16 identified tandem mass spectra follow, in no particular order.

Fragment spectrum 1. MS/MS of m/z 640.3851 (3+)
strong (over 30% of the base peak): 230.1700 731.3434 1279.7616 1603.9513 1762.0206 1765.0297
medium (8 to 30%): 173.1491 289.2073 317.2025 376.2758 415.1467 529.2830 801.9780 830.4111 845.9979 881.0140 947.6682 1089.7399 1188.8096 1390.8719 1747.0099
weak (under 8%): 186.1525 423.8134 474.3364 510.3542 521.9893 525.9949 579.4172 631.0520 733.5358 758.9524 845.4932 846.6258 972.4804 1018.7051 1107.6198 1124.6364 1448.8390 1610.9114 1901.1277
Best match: [TMT6plex]-SPDSDVAATLK[TMT6plex]K[TMT6plex] (secure)
PTMs: a TMT 6/10/11-plex tag on the N-terminus, a TMT 6/10/11-plex tag on K11 and a TMT 6/10/11-plex tag on K12
Explained peaks:
230.1700 tag ion
289.2073 a1
317.2025 b1
376.2758 y1
415.1467 int PDSD
423.8134 y3^2
474.3364 y4^2
529.2830 b3
731.3434 b5
733.5358 y2
801.9780 y11^2
830.4111 b6
846.6258 y3
947.6682 y4
972.4804 b8
1018.7051 y5
1089.7399 y6
1188.8096 y7
1390.8719 y9

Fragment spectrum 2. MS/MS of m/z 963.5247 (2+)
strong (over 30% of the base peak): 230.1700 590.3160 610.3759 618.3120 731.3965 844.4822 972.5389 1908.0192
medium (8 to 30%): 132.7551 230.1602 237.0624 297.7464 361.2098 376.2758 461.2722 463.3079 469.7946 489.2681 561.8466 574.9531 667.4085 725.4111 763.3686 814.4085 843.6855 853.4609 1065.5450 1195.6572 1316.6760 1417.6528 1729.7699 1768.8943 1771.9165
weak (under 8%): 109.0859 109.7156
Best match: [TMT6plex]-MQELLQTQDFSK[TMT6plex] (secure)
PTMs: a TMT 6/10/11-plex tag on the N-terminus and a TMT 6/10/11-plex tag on K12
Explained peaks:
230.1700 tag ion
361.2098 b1
376.2758 y1
461.2722 a2
463.3079 y2
489.2681 b2
590.3160 a3
610.3759 y3
618.3120 b3
731.3965 b4
844.4822 b5
853.4609 y5
972.5389 b6
1065.5450 y7-NH3
1195.6572 y8
1316.6760 b9

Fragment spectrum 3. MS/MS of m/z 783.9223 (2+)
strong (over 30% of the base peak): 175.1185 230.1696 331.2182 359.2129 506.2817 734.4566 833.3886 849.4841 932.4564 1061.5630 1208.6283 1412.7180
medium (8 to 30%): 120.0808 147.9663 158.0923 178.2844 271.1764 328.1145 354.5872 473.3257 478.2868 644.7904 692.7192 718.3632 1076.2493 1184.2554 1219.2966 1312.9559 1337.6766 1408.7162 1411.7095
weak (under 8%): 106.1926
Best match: [TMT6plex]-EFPDDVVTFIR (secure)
PTMs: a TMT 6/10/11-plex tag on the N-terminus
Species: Canis lupus
Explained peaks:
120.0808 imm(F)
158.0923 y1-NH3
175.1185 y1
230.1696 tag ion
271.1764 y2-NH3
328.1145 int PDD
331.2182 a1
359.2129 b1
478.2868 a2
506.2817 b2
718.3632 b4
734.4566 y6
833.3886 b5
849.4841 y7
932.4564 b6
1061.5630 y9
1208.6283 y10

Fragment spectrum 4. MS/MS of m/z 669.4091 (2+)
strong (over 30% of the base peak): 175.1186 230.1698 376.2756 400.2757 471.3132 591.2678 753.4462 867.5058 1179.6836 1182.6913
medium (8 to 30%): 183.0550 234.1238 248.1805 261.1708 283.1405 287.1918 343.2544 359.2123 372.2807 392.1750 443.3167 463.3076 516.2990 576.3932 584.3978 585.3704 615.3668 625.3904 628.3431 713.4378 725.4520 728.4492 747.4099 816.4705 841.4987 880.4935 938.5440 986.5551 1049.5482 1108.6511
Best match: [TMT6plex]-GLAPGQPVTLR (secure)
PTMs: a TMT 6/10/11-plex tag on the N-terminus
Explained peaks:
175.1186 y1
230.1698 tag ion
283.1405 int PGQ
287.1918 b1
372.2807 a2
400.2757 b2
443.3167 a3
471.3132 b3
585.3704 y5
625.3904 b5
713.4378 y6
725.4520 a6
753.4462 b6
867.5058 y8
938.5440 y9

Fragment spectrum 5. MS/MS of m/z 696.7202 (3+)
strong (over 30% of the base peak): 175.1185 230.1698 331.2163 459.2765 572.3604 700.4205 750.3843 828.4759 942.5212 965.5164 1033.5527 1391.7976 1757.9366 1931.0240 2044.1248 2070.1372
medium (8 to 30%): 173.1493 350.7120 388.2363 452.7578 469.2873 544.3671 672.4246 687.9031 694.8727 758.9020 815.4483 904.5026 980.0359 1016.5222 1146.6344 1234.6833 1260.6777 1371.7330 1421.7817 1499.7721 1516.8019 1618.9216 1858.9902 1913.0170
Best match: [TMT6plex]-TQLQQNIEENK[TMT6plex]ER (secure)
PTMs: a TMT 6/10/11-plex tag on the N-terminus and a TMT 6/10/11-plex tag on K11
Species: Canis lupus
Explained peaks:
175.1185 y1
230.1698 tag ion
331.2163 b1
388.2363 y4^2
452.7578 y5^2
459.2765 b2
544.3671 a3
572.3604 b3
672.4246 a4
694.8727 y9^2
700.4205 b4
750.3843 y10-NH3^2
758.9020 y10^2
815.4483 y11^2
828.4759 b5
904.5026 y5
942.5212 b6
1016.5222 y6-NH3
1033.5527 y6
1146.6344 y7
1260.6777 y8
1499.7721 y10-NH3
1516.8019 y10
1757.9366 y12

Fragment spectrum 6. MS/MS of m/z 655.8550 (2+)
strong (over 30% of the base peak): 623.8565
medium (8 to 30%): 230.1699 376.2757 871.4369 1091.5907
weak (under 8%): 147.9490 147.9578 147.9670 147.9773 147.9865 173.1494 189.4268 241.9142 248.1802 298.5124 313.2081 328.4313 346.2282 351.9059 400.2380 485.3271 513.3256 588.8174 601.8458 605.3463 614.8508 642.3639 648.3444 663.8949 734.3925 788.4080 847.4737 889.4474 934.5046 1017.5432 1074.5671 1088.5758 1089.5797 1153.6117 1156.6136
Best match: [TMT6plex]-M[Oxidation]SLENDK[TMT6plex] (probable)
PTMs: a TMT 6/10/11-plex tag on the N-terminus, oxidation on M1 and a TMT 6/10/11-plex tag on K7
Species: Canis lupus
Explained peaks:
230.1699 tag ion
376.2757 y1
400.2380 b2-CH4SO
513.3256 b3-CH4SO
605.3463 y3
623.8565 p-CH4SO^2
642.3639 b4-CH4SO
734.3925 y4
847.4737 y5
871.4369 b6-CH4SO
934.5046 y6

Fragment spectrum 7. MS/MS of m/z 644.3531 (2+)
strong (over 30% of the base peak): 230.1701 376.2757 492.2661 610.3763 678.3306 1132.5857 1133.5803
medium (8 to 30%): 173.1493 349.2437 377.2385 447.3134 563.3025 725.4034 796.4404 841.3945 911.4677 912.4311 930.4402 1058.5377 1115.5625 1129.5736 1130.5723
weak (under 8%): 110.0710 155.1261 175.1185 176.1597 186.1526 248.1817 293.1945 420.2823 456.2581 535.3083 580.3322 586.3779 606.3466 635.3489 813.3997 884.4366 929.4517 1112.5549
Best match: [TMT6plex]-FDADYAK[TMT6plex] (secure)
PTMs: a TMT 6/10/11-plex tag on the N-terminus and a TMT 6/10/11-plex tag on K7
Species: Canis lupus
Explained peaks:
230.1701 tag ion
349.2437 a1
376.2757 y1
377.2385 b1
447.3134 y2
492.2661 b2
535.3083 a3
563.3025 b3
610.3763 y3
635.3489 p-H2O^2
678.3306 b4
725.4034 y4
796.4404 y5
813.3997 a5
841.3945 b5
884.4366 a6
911.4677 y6
912.4311 b6

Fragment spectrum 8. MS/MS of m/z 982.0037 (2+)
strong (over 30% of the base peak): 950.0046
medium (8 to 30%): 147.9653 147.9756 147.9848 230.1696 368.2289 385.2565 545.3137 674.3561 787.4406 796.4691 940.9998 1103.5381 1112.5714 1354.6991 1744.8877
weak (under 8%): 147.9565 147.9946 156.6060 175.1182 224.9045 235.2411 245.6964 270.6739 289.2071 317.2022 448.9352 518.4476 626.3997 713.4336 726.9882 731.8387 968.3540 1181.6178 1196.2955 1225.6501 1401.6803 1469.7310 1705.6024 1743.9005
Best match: [TMT6plex]-SLDEISNDM[Oxidation]SQLPIR (secure)
PTMs: a TMT 6/10/11-plex tag on the N-terminus and oxidation on M9
Species: Canis lupus
Explained peaks:
175.1182 y1
230.1696 tag ion
289.2071 a1
317.2022 b1
368.2289 y3-NH3
385.2565 y3
545.3137 b3
626.3997 y5
674.3561 b4
713.4336 y6
787.4406 b5
796.4691 y7-CH4SO
950.0046 p-CH4SO^2
1103.5381 b8
1112.5714 y10-CH4SO
1225.6501 y11-CH4SO
1354.6991 y12-CH4SO
1401.6803 y12-NH3
1469.7310 y13-CH4SO

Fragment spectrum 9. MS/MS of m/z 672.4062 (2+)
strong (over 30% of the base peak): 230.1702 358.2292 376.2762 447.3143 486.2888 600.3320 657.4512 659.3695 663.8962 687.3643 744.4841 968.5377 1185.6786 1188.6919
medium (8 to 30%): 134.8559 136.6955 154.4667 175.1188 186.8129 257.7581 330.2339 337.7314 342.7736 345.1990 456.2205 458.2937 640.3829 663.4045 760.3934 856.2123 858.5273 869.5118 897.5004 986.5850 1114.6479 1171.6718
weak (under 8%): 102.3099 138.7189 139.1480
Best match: [TMT6plex]-QQNSPLAK[TMT6plex] (secure)
PTMs: a TMT 6/10/11-plex tag on the N-terminus and a TMT 6/10/11-plex tag on K8
Species: Canis lupus
Explained peaks:
230.1702 tag ion
330.2339 a1
358.2292 b1
376.2762 y1
447.3143 y2
458.2937 a2
486.2888 b2
600.3320 b3
657.4512 y4
659.3695 a4
663.4045 p-H2O^2
663.8962 p-NH3^2
687.3643 b4
744.4841 y5
858.5273 y6
869.5118 a6
897.5004 b6
968.5377 b7
986.5850 y7

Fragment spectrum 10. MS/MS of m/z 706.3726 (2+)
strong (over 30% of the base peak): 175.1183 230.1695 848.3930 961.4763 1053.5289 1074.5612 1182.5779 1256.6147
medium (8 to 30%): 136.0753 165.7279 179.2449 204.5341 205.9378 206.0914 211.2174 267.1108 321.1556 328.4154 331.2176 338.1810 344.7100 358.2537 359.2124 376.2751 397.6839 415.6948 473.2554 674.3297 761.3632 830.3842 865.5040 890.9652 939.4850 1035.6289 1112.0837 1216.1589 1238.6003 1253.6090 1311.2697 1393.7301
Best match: [TMT6plex]-ENGGSSSILYR (secure)
PTMs: a TMT 6/10/11-plex tag on the N-terminus
Explained peaks:
136.0753 imm(Y)
175.1183 y1
230.1695 tag ion
321.1556 y2-NH3
331.2176 a1
338.1810 y2
359.2124 b1
473.2554 b2
674.3297 b5
761.3632 b6
830.3842 b7-H2O
848.3930 b7
939.4850 y9
961.4763 b8
1053.5289 y10
1074.5612 b9

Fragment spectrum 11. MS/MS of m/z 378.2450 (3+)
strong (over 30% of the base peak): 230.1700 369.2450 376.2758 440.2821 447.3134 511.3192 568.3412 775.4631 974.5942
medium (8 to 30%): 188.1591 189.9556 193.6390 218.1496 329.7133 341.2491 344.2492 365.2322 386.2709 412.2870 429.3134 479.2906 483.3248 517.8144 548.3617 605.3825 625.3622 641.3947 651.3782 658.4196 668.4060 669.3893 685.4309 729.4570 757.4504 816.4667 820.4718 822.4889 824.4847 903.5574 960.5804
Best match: [TMT6plex]-RAAGTAK[TMT6plex] (secure)
PTMs: a TMT 6/10/11-plex tag on the N-terminus and a TMT 6/10/11-plex tag on K7
Explained peaks:
193.6390 b1^2
230.1700 tag ion
376.2758 y1
386.2709 b1
429.3134 a2
440.2821 b2-NH3
447.3134 y2
511.3192 b3-NH3
548.3617 y3
568.3412 b4-NH3
605.3825 y4
668.4060 b5-H2O
669.3893 b5-NH3
729.4570 a6
757.4504 b6

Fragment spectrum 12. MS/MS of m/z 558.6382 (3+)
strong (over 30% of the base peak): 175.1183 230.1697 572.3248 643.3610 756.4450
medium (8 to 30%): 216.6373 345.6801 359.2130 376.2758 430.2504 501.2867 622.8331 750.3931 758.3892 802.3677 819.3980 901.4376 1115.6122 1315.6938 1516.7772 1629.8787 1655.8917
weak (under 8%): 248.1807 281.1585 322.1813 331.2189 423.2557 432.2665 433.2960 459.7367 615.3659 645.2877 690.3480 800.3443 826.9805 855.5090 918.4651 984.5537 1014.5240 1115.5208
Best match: [TMT6plex]-EAAAALVEEETRR (secure)
PTMs: a TMT 6/10/11-plex tag on the N-terminus
Species: Canis lupus
Explained peaks:
175.1183 y1
216.6373 y3^2
230.1697 tag ion
281.1585 y4^2
331.2189 y2
345.6801 y5^2
359.2130 b1
430.2504 b2
432.2665 y3
459.7367 y7^2
501.2867 b3
572.3248 b4
615.3659 a5
622.8331 y11^2
643.3610 b5
690.3480 y5
750.3931 b12^2
756.4450 b6
802.3677 y6-NH3
819.3980 y6
855.5090 b7
901.4376 y7-NH3
918.4651 y7
984.5537 b8
1014.5240 y8-NH3
1315.6938 y12

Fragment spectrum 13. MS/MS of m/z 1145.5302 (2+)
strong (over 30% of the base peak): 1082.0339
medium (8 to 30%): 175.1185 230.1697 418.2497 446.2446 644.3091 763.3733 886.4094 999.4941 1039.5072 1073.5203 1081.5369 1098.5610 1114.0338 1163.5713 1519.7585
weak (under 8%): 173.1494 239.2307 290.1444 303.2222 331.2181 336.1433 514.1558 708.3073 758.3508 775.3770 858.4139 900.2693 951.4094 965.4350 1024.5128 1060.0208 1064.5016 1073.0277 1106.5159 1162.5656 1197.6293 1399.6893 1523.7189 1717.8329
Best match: [TMT6plex]-TDM[Oxidation]DNQIVVSDYVQM[Oxidation]DR (probable)
PTMs: a TMT 6/10/11-plex tag on the N-terminus, oxidation on M3 and oxidation on M15
Species: Canis lupus
Explained peaks:
175.1185 y1
230.1697 tag ion
290.1444 y2
303.2222 a1
331.2181 b1
418.2497 a2
446.2446 b2
644.3091 b4-CH4SO
708.3073 b4
758.3508 b5-CH4SO
763.3733 y6-CH4SO
886.4094 b6-CH4SO
965.4350 y8-CH4SO
999.4941 b7-CH4SO
1064.5016 y9-CH4SO
1098.5610 b8-CH4SO
1162.5656 b8
1163.5713 y10-CH4SO
1197.6293 b9-CH4SO
1399.6893 b11-CH4SO

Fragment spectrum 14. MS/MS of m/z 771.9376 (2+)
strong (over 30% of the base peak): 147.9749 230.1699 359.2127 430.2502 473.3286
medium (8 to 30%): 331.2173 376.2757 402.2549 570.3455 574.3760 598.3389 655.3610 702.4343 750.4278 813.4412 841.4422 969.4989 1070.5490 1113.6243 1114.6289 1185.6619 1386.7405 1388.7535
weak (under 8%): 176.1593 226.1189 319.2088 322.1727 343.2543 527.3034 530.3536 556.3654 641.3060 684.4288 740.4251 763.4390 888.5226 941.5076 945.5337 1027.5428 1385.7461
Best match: [TMT6plex]-EAPAGWQTPK[TMT6plex] (secure)
PTMs: a TMT 6/10/11-plex tag on the N-terminus and a TMT 6/10/11-plex tag on K10
Species: Canis lupus
Explained peaks:
226.1189 int PAG
230.1699 tag ion
331.2173 a1
359.2127 b1
376.2757 y1
402.2549 a2
430.2502 b2
473.3286 y2
527.3034 b3
556.3654 y3-H2O
570.3455 a4
574.3760 y3
598.3389 b4
641.3060 int PAGWQT
655.3610 b5
684.4288 y4-H2O
702.4343 y4
813.4412 a6
841.4422 b6
941.5076 a7
945.5337 y6
969.4989 b7
1070.5490 b8
1113.6243 y8

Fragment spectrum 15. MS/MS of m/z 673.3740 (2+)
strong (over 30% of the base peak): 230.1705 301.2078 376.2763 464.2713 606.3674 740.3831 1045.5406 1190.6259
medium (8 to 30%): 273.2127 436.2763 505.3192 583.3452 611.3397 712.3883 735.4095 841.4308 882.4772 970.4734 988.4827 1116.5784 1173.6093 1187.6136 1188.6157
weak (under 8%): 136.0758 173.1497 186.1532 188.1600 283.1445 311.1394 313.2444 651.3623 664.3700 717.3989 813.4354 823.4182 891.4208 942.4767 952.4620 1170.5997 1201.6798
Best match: [TMT6plex]-AYFETEK[TMT6plex] (secure)
PTMs: a TMT 6/10/11-plex tag on the N-terminus and a TMT 6/10/11-plex tag on K7
Explained peaks:
136.0758 imm(Y)
230.1705 tag ion
273.2127 a1
283.1445 int YF-CO
301.2078 b1
311.1394 int YF
376.2763 y1
436.2763 a2
464.2713 b2
505.3192 y2
583.3452 a3
606.3674 y3
611.3397 b3
664.3700 p-H2O^2
712.3883 a4
717.3989 y4-H2O
735.4095 y4
740.3831 b4
813.4354 a5
823.4182 b5-H2O
841.4308 b5
882.4772 y5
942.4767 a6
952.4620 b6-H2O
970.4734 b6
1045.5406 y6

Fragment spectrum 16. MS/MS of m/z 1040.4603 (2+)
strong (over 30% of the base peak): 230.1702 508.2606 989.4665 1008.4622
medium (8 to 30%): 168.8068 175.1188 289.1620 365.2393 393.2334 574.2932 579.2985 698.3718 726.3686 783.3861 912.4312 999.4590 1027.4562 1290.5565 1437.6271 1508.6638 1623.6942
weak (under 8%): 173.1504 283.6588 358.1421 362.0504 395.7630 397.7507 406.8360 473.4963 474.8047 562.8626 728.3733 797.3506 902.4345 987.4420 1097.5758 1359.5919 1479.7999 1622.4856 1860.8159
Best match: [TMT6plex]-YDAFGEDSSSAM[Oxidation]GVENR (secure)
PTMs: a TMT 6/10/11-plex tag on the N-terminus and oxidation on M12
Explained peaks:
175.1188 y1
230.1702 tag ion
289.1620 y2
365.2393 a1
393.2334 b1
508.2606 b2
574.2932 y5
579.2985 b3
698.3718 a4
726.3686 b4
728.3733 y7-CH4SO
783.3861 b5
902.4345 y9-CH4SO
912.4312 b6
989.4665 y10-CH4SO
999.4590 a7
1008.4622 p-CH4SO^2
1027.4562 b7
1290.5565 y13-CH4SO
1359.5919 b11
1437.6271 y14-CH4SO
1508.6638 y15-CH4SO
1623.6942 y16-CH4SO

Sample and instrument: The sample originates from Canis lupus familiaris. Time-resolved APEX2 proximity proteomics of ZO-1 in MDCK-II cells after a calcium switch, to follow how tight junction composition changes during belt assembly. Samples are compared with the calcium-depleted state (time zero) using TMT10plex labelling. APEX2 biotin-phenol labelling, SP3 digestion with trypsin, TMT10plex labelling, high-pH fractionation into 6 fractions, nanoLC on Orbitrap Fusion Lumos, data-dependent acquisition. The protease used was trypsin. Instrument used: Orbitrap Fusion Lumos.